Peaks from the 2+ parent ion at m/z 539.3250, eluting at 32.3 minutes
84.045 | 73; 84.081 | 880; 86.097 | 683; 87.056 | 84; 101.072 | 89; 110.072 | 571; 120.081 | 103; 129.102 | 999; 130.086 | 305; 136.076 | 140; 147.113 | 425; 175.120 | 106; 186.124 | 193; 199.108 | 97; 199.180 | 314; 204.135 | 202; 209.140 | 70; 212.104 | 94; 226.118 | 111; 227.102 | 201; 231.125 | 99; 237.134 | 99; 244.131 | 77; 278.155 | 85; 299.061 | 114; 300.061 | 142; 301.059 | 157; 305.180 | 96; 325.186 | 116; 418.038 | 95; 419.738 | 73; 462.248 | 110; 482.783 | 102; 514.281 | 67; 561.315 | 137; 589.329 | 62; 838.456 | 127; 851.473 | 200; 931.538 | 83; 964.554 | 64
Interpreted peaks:
  147.11 y1
  204.14 y2
  305.18 y3
  851.47 y8
  964.55 y9
  482.78 y9(2+)
  931.54 b9
  129.10 y1-H2O
  130.09 y1-NH3
  186.12 y2-H2O
  199.18 a2
  84.08 K-NH3 immonium
  86.10 L/I immonium
  136.08 Y immonium
Matches:
1) IIGRYGLTGK [0.99]
Mods: none
Formula: C49H84N14O13
Explained intensity: 60%
Backbone bonds with an ion: 5 of 9
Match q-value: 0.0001
Source protein: ATP-binding cassette sub-family F member 2 (Abcf2, Q99LE6)
Residues: 504-513
Protein's organism: Mus musculus
Order not fixed by the main ion series: G3-L7

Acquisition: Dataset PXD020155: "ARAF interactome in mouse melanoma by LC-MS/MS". Taxonomy: Mus musculus. The sample: strain: NRAS-mutated mouse melanoma cells; material: cultured melanoma cells; medium: HAM F-12 with 10% fetal bovine serum; extract: anti-ARAF immunoprecipitation, on-bead tryptic digest. The digest was prepared with trypsin. The spectra come from Q Exactive HF-X, and fragmentation was by HCD.